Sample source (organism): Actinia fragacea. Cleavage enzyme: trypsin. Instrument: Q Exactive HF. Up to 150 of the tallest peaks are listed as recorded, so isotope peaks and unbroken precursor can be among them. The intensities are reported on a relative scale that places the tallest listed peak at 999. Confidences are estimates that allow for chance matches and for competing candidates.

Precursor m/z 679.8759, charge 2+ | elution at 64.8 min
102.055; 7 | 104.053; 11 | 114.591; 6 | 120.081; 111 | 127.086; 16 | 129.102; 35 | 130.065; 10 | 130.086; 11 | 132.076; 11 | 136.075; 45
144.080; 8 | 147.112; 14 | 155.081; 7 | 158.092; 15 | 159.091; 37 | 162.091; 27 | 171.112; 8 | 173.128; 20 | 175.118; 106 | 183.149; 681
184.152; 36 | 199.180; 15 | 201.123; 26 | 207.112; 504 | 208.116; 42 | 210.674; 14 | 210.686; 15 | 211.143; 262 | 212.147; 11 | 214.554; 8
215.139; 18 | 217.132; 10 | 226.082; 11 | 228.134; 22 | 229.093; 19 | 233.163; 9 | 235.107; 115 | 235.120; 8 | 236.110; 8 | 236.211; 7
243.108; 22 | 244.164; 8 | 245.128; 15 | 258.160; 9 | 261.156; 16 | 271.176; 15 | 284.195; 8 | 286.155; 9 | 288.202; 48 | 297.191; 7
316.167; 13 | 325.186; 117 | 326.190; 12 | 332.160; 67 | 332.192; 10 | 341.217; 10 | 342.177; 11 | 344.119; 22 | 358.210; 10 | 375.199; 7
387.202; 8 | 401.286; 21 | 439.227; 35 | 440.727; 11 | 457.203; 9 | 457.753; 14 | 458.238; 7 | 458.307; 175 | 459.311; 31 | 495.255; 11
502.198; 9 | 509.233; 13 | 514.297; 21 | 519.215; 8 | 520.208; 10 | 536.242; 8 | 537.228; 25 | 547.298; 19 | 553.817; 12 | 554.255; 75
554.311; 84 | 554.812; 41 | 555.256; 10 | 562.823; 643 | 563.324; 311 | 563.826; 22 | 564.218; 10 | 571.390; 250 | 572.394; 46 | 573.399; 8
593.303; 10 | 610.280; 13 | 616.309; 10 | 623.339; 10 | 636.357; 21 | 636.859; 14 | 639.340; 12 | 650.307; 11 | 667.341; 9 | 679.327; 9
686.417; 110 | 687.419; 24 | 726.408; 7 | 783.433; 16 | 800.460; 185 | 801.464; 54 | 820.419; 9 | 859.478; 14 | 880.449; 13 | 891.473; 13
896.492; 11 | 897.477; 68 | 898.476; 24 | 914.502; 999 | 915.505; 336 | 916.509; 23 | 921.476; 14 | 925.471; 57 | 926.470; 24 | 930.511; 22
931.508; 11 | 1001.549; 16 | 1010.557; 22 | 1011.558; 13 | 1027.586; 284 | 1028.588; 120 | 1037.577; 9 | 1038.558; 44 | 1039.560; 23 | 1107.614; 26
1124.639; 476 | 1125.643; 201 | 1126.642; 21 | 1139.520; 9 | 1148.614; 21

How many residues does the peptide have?
It contains 12 residues.

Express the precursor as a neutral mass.
The m/z less the proton mass (1.00728), all multiplied by 2, is 1357.737 Da.

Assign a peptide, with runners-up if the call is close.
SFPINNDIGLLR
Match confidence: 99%

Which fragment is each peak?
914.502 → y8
562.823 → y10^2
207.112 → a2
1124.639 → y10
915.505 → y8 13C
563.324 → y10^2 13C
1027.586 → y9
571.390 → y5
1125.643 → y10 13C
800.460 → y7
458.307 → y4
1028.588 → y9 13C
325.186 → int PIN
235.107 → b2
120.081 → imm. F
686.417 → y6
175.118 → y1
554.311 → y10-NH3^2
554.255 → int PINND
897.477 → y8-NH3
332.160 → b3
801.464 → y7 13C
288.202 → y2
572.394 → y5 13C
208.116 → a2 13C
554.812 → y10-NH3^2 13C
439.227 → int PINN
459.311 → y4 13C
1107.614 → y10-NH3
898.476 → y8-NH3 13C
687.419 → y6 13C
916.509 → y8 13C2
563.826 → y10^2 13C2
1010.557 → y9-NH3
228.134 → int IN
344.119 → int NND
514.297 → y9^2
401.286 → y3
1126.642 → y10 13C2
636.357 → y11^2
229.093 → int NN
783.433 → y7-NH3
245.128 → int FP
271.176 → y2-NH3
158.092 → y1-NH3
636.859 → y11^2 13C
457.753 → y8^2
1011.558 → y9-NH3 13C
553.817 → y10-H2O^2
326.190 → int PIN 13C
342.177 → int INN
896.492 → y8-H2O
555.256 → int PINND 13C
217.132 → int FP-CO
457.203 → int INND
667.341 → int PINNDI
236.110 → b2 13C
171.112 → int IG
284.195 → int IGL
573.399 → y5 13C2
Looks chimeric with: LPFAAAQIGPAFR [z=2] - b2 211.143, b3 358.210, y5 547.298, y8 859.478, y9 930.511, y10 1001.549, b11 1037.577, y11 1148.614